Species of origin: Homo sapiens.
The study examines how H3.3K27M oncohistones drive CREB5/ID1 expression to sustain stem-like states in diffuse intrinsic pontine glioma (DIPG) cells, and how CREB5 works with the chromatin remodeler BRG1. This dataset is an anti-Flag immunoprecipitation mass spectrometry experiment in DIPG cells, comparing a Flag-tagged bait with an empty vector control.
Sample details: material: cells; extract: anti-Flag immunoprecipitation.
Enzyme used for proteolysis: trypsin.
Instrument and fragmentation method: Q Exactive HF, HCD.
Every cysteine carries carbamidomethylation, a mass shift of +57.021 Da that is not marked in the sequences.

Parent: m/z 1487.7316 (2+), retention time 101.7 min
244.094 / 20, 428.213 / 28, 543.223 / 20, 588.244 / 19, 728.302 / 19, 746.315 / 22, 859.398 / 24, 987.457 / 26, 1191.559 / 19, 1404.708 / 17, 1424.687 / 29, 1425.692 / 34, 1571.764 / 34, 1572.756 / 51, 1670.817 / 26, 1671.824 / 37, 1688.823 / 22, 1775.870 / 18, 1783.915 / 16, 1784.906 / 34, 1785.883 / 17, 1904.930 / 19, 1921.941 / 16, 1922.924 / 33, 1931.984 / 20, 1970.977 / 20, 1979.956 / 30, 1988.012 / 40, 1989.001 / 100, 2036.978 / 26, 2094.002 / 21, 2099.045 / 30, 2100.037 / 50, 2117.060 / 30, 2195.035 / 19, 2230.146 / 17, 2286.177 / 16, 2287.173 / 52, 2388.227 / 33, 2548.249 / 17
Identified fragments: 1424.687: y15; 1571.764: y16 +F; 1670.817: y17 +V; 1783.915: y18 +L; 1988.012: y20 +GF; 2286.177: y23 +GLQ; 428.213: b4; 588.244: b5 +C; 746.315: b7 +TG; 859.398: b8 +L; 987.457: b9 +Q; 1191.559: b11 +GF; 1921.941: b17; 2099.045: y21-NH3; 728.302: b7-H2O; 1904.930: b17-NH3; 1425.692: y15 isotope; 1572.756: y16 isotope; 1671.824: y17 isotope; 1784.906: y18 isotope; 2100.037: y21-NH3 isotope
Match: LADQCTGLQGFLVFHSFGGGTGSGFTSLL (90%)
Molecular formula: C134H200N34O41S | Calculated monoisotopic mass: 2973.4331 Da | Matched intensity: 53% | Backbone bonds with an ion: 11 of 28 | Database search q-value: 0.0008 | Termini: one end was not made by the enzyme | Order not fixed by the main ion series: L1-Q4, G10-F11, H15-F17, G18-L29